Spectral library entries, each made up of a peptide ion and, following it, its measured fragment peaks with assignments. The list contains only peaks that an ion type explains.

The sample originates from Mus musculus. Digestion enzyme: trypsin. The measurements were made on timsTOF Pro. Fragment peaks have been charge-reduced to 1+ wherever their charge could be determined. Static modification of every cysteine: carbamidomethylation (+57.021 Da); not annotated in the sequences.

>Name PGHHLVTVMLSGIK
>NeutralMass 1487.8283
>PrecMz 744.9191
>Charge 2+
Mass  Rel. Int. %  annotation
292.141  1  b(3)
404.248  1  y(4)
429.197  3  b(4)
517.334  1  y(5)
542.281  3  b(5)
599.354  1  y(11)(2+)
641.352  2  b(6)
648.371  1  y(6)
724.392  2  b(7)-H2O
742.394  1  b(7)
747.442  2  y(7)
841.464  2  b(8)
848.490  4  y(8)
947.558  6  y(9)
972.506  3  b(9)
1060.638  4  y(10)
1197.705  1  y(11)
1229.643  2  b(12)
1334.757  6  y(12)
1342.729  1  b(13)
1391.774  4  y(13)
1488.831  100  p
Confidence in the match: 0.99